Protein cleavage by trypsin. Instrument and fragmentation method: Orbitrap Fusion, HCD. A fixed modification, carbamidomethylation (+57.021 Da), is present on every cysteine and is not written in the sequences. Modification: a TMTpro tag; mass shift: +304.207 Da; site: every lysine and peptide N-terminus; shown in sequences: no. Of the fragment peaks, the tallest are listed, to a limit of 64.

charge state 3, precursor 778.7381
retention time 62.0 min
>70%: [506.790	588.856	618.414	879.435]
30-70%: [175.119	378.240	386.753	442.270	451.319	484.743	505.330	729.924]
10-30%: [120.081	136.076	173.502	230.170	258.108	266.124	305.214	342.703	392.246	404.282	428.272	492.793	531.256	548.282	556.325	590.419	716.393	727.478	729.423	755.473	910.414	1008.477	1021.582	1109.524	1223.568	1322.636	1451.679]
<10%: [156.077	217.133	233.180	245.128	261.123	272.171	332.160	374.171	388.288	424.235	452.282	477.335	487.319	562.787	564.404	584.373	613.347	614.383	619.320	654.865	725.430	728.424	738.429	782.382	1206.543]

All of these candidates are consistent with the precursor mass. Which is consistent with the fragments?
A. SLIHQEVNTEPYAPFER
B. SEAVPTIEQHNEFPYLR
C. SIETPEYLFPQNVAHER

SLIHQEVNTEPYAPFER (A).

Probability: 99%
Peak labels: 120.081 [Imm-F]; 136.076 [Imm-Y]; 175.119 [y1]; 217.133 [int PF-28]; 245.128 [int PF]; 258.108 [int QE]; 261.123 [int PY]; 266.124 [int HQ]; 305.214 [intact tag]; 332.160 [int PYA]; 374.171 [int PFE]; 378.240 [b4^2+]; 392.246 [b1]; 442.270 [b5^2+]; 477.335 [a2]; 487.319 [b2-18]; 505.330 [b2]; 506.790 [b6^2+]; 531.256 [y4-17]; 548.282 [y4]; 556.325 [b7^2+]; 590.419 [a3]; 613.347 [b8^2+]; 618.414 [b3]; 619.320 [y5]; 654.865 [b9-18^2+]; 727.478 [a4]; 755.473 [b4]; 782.382 [y6]; 879.435 [y7]; 1008.477 [y8]; 1109.524 [y9]; 1206.543 [y10-17]; 1223.568 [y10]; 1322.636 [y11]; 1451.679 [y12]